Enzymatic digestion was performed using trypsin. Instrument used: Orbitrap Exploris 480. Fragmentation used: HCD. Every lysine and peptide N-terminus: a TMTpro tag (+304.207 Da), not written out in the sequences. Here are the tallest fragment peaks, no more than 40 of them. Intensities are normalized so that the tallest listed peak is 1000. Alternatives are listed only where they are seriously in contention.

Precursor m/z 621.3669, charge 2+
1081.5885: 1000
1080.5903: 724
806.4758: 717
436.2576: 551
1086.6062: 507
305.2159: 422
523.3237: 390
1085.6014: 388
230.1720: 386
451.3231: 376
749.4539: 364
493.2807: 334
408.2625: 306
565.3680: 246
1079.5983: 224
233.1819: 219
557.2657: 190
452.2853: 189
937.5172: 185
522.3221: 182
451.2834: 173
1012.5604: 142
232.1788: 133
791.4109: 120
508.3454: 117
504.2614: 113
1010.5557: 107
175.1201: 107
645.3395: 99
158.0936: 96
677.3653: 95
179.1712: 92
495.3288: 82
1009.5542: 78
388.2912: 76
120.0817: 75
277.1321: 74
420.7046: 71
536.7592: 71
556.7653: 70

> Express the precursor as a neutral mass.
Subtract 1.00728 from the m/z and multiply the result by 2: 1240.719 Da.

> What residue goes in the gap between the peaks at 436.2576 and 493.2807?
Gap: 57.0231 | Match: glycine (G) | Residue mass: 57.0215

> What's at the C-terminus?
Lysine, written K.

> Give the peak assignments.
y1 (451.3231) | y2 (508.3454) | y3 (565.3680) | y5 (749.4539) | y6 (806.4758) | b1 (436.2576) | b2 (493.2807) | b4 (677.3653) | b6 (791.4109) | a1 (408.2625) | whole tag (305.2159)

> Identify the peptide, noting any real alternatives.
MGPSGGK, probability 99%

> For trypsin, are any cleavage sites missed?
Missed cleavages: none.

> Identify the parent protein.
Zinc finger SWIM domain-containing protein 8 (Zswim8, Q3UHH1), residues 575 to 581.

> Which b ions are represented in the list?
b1, b2, b4 and b6.